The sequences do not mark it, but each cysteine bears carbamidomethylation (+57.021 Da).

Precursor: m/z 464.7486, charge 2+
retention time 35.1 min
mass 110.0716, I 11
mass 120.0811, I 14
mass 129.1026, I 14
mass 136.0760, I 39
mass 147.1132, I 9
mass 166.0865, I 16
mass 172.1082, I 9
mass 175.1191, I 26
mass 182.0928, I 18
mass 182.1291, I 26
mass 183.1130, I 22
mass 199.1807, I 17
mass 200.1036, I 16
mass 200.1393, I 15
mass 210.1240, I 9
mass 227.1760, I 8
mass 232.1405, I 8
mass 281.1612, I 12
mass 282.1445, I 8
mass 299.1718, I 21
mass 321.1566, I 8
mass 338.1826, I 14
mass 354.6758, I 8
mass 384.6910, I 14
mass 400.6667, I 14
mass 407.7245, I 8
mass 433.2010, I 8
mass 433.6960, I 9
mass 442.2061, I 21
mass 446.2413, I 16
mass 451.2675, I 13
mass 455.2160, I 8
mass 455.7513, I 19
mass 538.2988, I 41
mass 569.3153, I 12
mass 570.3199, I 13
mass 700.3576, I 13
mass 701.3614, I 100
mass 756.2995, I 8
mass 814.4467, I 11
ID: QVYSIYR, probability 0.65; else QVYSLYR, probability 0.35
These differ only by I and L, which have the same mass.
Ion assignments (top candidate):
- Imm-Y, 136.0760
- y1, 175.1191
- a2, 200.1393
- b2-H2O, 210.1240
- y2-NH3, 321.1566
- y2, 338.1826
- y3, 451.2675
- y4, 538.2988
- y5, 701.3614

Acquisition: The analysed material came from Moorella thermoacetica ATCC 39073. Sample details: strain: ATCC 39073. Digestion protease: trypsin. MS/MS on Orbitrap Fusion Lumos, fragmentation by HCD.